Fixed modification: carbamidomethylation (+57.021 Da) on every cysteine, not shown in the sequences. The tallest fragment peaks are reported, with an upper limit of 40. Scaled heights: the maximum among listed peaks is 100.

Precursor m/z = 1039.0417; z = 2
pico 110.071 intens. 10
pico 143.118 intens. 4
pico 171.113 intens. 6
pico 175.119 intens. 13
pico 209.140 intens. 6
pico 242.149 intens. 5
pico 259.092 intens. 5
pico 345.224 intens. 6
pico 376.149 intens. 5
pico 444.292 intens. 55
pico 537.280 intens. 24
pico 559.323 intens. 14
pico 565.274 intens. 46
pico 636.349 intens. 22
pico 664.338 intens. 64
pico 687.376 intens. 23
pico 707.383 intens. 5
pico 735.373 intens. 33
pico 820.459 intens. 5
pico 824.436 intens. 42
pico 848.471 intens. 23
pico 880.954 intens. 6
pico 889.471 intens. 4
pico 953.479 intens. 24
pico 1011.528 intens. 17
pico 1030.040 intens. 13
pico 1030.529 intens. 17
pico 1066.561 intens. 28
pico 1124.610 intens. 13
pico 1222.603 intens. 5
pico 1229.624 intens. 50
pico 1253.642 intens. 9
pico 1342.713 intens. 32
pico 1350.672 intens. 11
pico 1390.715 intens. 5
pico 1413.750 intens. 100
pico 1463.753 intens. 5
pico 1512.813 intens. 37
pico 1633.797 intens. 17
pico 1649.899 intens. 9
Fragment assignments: 175.119 y1+ +R, 345.224 y3+ +GL, 444.292 y4+ +V, 559.323 y5+ +D, 687.376 y7+ +GA, 824.436 y8+ +H, 953.479 y9+ +E, 1066.561 y10+ +L, 1229.624 y11+ +Y, 1342.713 y12+ +L, 1413.750 y13+ +A, 707.383 y13++, 1512.813 y14+ +V, 1649.899 y15+ +H, 889.471 y16++ +Q, 171.113 b2+ +GL, 565.274 b5+ +EQH, 664.338 b6+ +V, 735.373 b7+ +A, 848.471 b8+ +L, 1011.528 b9+ +Y, 1124.610 b10+ +L, 1253.642 b11+ +E, 1390.715 b12+ +H, 1633.797 b15+ +GAD, 880.954 y16-NH3++, 143.118 a2+, 537.280 a5+, 636.349 a6+, 1030.040 prec-H2O++, 1030.529 prec-NH3++, 110.071 imm(H)
Best candidate: GLEQHVALYLEHGADVGLR
Confidence: 99%
PTMs: none
Chemical formula: C92H145N27O28
Matched intensity: 94%
Source protein: Ankyrin repeat and SOCS box protein 16 (ASB16, Q96NS5)
Protein positions: 221-239
Species: Homo sapiens
Neutral mass: 2076.069 Da
Residues the ladder does not order: G1-L2, G13-A14, G17-L18

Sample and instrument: The origin of the sample is Homo sapiens. Proteins were digested with trypsin. How were the ions fragmented? By HCD.